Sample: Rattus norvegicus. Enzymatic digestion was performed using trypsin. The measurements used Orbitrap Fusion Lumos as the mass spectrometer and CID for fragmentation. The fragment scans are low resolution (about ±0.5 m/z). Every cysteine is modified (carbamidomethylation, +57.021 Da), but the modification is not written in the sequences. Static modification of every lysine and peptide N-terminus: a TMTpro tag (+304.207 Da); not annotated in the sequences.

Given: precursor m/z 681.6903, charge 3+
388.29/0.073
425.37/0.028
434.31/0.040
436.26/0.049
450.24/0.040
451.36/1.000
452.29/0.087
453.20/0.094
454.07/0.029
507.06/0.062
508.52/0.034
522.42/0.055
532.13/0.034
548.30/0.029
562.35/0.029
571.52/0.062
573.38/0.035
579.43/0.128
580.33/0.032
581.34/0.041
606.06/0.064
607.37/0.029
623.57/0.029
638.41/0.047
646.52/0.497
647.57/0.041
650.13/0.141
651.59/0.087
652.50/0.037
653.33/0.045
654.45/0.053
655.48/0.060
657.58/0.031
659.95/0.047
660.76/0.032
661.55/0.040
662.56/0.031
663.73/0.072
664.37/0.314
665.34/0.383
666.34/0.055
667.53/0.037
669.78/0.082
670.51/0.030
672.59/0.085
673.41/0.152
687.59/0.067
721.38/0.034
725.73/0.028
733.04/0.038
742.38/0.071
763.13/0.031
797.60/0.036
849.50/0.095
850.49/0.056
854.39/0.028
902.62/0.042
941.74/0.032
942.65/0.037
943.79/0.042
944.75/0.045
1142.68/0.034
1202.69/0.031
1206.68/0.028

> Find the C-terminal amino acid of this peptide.
Residue: lysine (K).

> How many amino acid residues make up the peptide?
Length: 11 residues.

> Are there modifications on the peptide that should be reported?
None.

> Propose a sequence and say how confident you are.
IMTAQYECYQK
Posterior probability: 99%
Not ruled out: -

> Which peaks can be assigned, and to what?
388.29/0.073 [?]
425.37/0.028 [?]
434.31/0.040 [y1-17]
436.26/0.049 [?]
450.24/0.040 [?]
451.36/1.000 [y1]
452.29/0.087 [y1+i]
453.20/0.094 [?]
454.07/0.029 [?]
507.06/0.062 [?]
508.52/0.034 [?]
522.42/0.055 [?]
532.13/0.034 [?]
548.30/0.029 [?]
562.35/0.029 [?]
571.52/0.062 [?]
573.38/0.035 [?]
579.43/0.128 [y2]
580.33/0.032 [y2+i]
581.34/0.041 [?]
606.06/0.064 [?]
607.37/0.029 [?]
623.57/0.029 [?]
638.41/0.047 [?]
646.52/0.497 [?]
647.57/0.041 [?]
650.13/0.141 [?]
651.59/0.087 [b8(2+)]
652.50/0.037 [?]
653.33/0.045 [?]
654.45/0.053 [?]
655.48/0.060 [?]
657.58/0.031 [?]
659.95/0.047 [?]
660.76/0.032 [?]
661.55/0.040 [?]
662.56/0.031 [?]
663.73/0.072 [?]
664.37/0.314 [?]
665.34/0.383 [?]
666.34/0.055 [?]
667.53/0.037 [?]
669.78/0.082 [?]
670.51/0.030 [?]
672.59/0.085 [?]
673.41/0.152 [?]
687.59/0.067 [?]
721.38/0.034 [b4]
725.73/0.028 [?]
733.04/0.038 [?]
742.38/0.071 [y3]
763.13/0.031 [?]
797.60/0.036 [?]
849.50/0.095 [b5]
850.49/0.056 [b5+i]
854.39/0.028 [?]
902.62/0.042 [y4]
941.74/0.032 [?]
942.65/0.037 [?]
943.79/0.042 [?]
944.75/0.045 [?]
1142.68/0.034 [?]
1202.69/0.031 [?]
1206.68/0.028 [?]

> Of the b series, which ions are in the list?
b4, b5 and b8.